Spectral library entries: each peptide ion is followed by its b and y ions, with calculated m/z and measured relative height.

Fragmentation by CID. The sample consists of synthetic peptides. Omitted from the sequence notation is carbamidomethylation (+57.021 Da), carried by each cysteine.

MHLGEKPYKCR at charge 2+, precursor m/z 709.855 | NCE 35
269.107;55 <b2>
335.150;7 <y2>
382.191;47 <b3>
426.231;3 <y6^2>
439.212;5 <b4>
463.245;6 <y3>
519.263;1 <y8^2>
542.784;1 <b9^2>
568.255;39 <b5>
575.805;79 <y9^2>
622.799;3 <b10^2>
626.308;7 <y4>
644.335;51 <y10^2>
696.350;28 <b6>
723.361;100 <y5>
793.403;2 <b7>
851.456;49 <y6>
956.466;4 <b8>
980.498;12 <y7>
1037.520;89 <y8>
1084.561;7 <b9>
1150.604;58 <y9>
1244.591;4 <b10>

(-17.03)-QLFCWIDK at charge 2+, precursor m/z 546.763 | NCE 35
225.123;3 <b2>
262.140;50 <y2>
361.171;4 <y5^2>
372.192;30 <b3>
375.224;35 <y3>
434.705;84 <y6^2>
491.247;9 <y7^2>
532.222;100 <b4>
561.303;91 <y4>
718.302;25 <b5>
721.334;81 <y5>
831.386;69 <b6>
868.402;5 <y6>
946.413;33 <b7>

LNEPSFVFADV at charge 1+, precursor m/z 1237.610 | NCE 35
541.262;1 <b5>
550.287;4 <y5>
688.330;16 <b6>
697.356;6 <y6>
787.398;82 <b7>
881.440;100 <y8>
934.467;60 <b8>
1005.504;79 <b9>
1010.483;32 <y9>
1120.531;87 <b10>
1124.526;1 <y10>

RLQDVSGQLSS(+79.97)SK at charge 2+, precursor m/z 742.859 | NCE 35
234.145;6 <y2>
270.192;8 <b2>
350.193;3 <b6^2>
365.163;3 <y6^2>
378.704;2 <b7^2>
393.673;3 <y7^2>
398.251;11 <b3>
401.143;8 <y3>
442.733;5 <b8^2>
486.724;5 <y9^2>
488.175;9 <y4>
499.275;6 <b9^2>
513.278;100 <b4>
542.791;15 <b10^2>
544.237;2 <y10^2>
601.259;16 <y5>
608.266;1 <y11^2>
612.346;31 <b5>
626.290;8 <b11^2>
664.808;9 <y12^2>
669.806;14 <b12^2>
699.378;37 <b6>
729.318;4 <y6>
756.400;4 <b7>
786.339;10 <y7>
873.371;25 <y8>
884.458;30 <b8>
972.440;50 <y9>
997.543;60 <b9>
1084.575;14 <b10>
1087.467;6 <y10>
1251.573;2 <b11>
1338.605;3 <b12>

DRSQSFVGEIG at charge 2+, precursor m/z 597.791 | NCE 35
189.123;5 <y2>
272.135;1 <b2>
375.187;5 <y4>
410.701;2 <b7^2>
474.256;5 <y5>
487.226;4 <b4>
503.733;23 <b9^2>
540.278;3 <y10^2>
560.275;100 <b10^2>
574.258;3 <b5>
621.324;3 <y6>
708.356;2 <y7>
721.326;7 <b6>
820.395;22 <b7>
877.416;2 <b8>
923.447;1 <y9>
1006.459;33 <b9>

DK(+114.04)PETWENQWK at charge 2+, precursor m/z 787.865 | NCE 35
333.192;2 <y2>
358.172;20 <b2>
575.294;6 <y4>
584.267;3 <b4>
609.283;8 <y9^2>
685.315;4 <b5>
704.336;5 <y5>
714.813;2 <b10^2>
730.352;30 <y10^2>
871.394;3 <b6>
890.416;7 <y6>
991.463;7 <y7>
1000.437;3 <b7>
1114.480;1 <b8>
1120.506;1 <y8>
1217.559;100 <y9>
1242.539;2 <b9>
1428.618;2 <b10>

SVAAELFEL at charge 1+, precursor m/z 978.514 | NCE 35
408.213;1 <y3>
458.225;4 <b5>
521.297;4 <y4>
571.309;15 <b6>
650.340;5 <y5>
718.377;32 <b7>
721.377;6 <y6>
792.414;18 <y7>
847.420;100 <b8>
891.482;4 <y8>

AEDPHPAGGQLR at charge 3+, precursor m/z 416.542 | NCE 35
175.119;2 <y1>
201.087;24 <b2>
288.203;3 <y2>
316.114;23 <b3>
349.701;12 <y7^2>
359.661;13 <b7^2>
388.172;1 <b8^2>
466.757;86 <y9^2>
524.270;100 <y10^2>
530.305;6 <y5>
550.226;4 <b5>
588.791;15 <y11^2>
601.342;2 <y6>
698.394;10 <y7>